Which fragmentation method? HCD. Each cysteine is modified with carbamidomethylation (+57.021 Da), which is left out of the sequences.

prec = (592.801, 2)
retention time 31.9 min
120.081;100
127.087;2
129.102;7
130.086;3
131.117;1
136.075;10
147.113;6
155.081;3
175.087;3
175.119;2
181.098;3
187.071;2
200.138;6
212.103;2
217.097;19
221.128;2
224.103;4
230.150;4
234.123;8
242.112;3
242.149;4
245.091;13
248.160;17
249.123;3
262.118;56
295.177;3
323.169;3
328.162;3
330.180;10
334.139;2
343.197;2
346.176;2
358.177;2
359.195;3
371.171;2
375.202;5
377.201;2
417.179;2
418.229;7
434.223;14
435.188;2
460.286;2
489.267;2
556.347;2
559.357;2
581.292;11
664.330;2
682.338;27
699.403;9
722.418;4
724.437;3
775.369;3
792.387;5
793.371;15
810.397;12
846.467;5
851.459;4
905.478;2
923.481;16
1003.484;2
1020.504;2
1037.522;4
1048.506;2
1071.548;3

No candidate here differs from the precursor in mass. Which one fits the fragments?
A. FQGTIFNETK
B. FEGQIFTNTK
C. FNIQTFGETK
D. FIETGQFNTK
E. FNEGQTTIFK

C. Matching b and y ions: 4 for A, 5 for B, 11 for C, 3 for D and 4 for E.

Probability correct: 99%
Marked peaks: 120.08 immonium F; 262.12 b2; 682.34 y6; 248.16 y2; 923.48 y8; 793.37 y7-NH3; 434.22 y4; 245.09 b2-NH3; 810.40 y7; 581.29 y5; 234.12 a2; 129.10 y1-H2O; 147.11 y1; 792.39 y7-H2O; 375.20 b3; 1037.52 y9; 242.15 internal IQ; 230.15 y2-H2O; 359.20 y3-H2O; 249.12 internal TF; 130.09 y1-NH3; 905.48 y8-H2O; 358.18 b3-NH3; 334.14 internal FGE; 187.07 internal GE; 435.19 internal TFGE; 221.13 internal TF-CO; 664.33 y6-H2O; 1020.50 y9-NH3; 377.20 y3; 343.20 internal IQT